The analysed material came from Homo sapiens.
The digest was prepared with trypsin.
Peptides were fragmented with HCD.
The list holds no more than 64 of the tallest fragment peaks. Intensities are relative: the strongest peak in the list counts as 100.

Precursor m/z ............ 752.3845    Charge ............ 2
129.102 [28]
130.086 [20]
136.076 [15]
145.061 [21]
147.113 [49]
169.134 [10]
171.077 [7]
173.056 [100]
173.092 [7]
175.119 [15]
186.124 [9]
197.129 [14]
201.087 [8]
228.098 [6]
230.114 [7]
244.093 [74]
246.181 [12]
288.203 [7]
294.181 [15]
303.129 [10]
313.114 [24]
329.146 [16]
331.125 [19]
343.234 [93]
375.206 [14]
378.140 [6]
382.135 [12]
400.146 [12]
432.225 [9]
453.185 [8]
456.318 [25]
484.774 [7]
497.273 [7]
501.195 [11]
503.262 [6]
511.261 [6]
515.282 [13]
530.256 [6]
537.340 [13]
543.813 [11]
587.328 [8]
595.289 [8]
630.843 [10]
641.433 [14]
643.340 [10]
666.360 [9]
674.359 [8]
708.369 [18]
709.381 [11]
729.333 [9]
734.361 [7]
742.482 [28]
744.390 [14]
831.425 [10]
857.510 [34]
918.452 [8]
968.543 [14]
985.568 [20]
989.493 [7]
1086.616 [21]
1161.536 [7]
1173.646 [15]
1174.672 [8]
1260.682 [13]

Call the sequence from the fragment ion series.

In neutral form, the 2+ precursor at m/z 752.3845 has a mass of 1502.754 Da.

Reading from the C-terminal end, the y series starts at water plus a proton (19.018):
y1 147.113: +128.095 = K
y2 246.181: +99.068 = V
y3 343.234: +97.053 = P
y4 456.318: +113.084 = L/I
y6 641.433: +185.115 = a gap (could be G + K, in either order)
y7 742.482: +101.049 = T
y8 857.510: +115.028 = D
y9 985.568: +128.058 = Q
y10 1086.616: +101.048 = T
y11 1173.646: +87.030 = S
y12 1260.682: +87.036 = S
MH+ - last y ion: 243.08 = a gap (could be D + Q, or E + N, in either order)

b series, read from the N-terminus, beginning at a proton (1.007):
b? 173.056: +172.049 = a gap (could be D + G, in either order)
b? 244.093: +71.037 = A
b? 331.125: +87.032 = S
b? 1161.536: +830.411 = a gap of unknown composition
From the end of the b ladder to the whole peptide (MH+, less water): 324.22 = a gap of unknown composition

Putting the steps together: [gap 172.049]ASSTQDT[gap 185.115]LPVK. This is not a full sequence. Mass does not tell L from I, so L stands for either.

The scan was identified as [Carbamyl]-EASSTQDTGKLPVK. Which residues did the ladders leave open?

- [Carbamyl]-E: calculated 172.048, observed 172.049
- GK: calculated 185.116, observed 185.115
The peptide's calculated mass is 1502.758 Da.

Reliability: 0.99
Fragment ions:
173.06 b1
343.23 y3
244.09 b2
147.11 y1
857.51 y8
129.10 y1-H2O
742.48 y7
456.32 y4
313.11 b3-H2O
145.06 a1
1086.62 y10
130.09 y1-NH3
985.57 y9
331.13 b3
1173.65 y11
968.54 y9-NH3
197.13 int(PV)
641.43 y6
1260.68 y12
246.18 y2
400.15 b4-H2O
543.81 y10++
501.20 b5-H2O
169.13 int(PV-CO)
630.84 y12++
303.13 a3
666.36 y13++
186.12 int(GK)
587.33 y11++
1161.54 b11
484.77 y9-NH3++
230.11 int(TQ)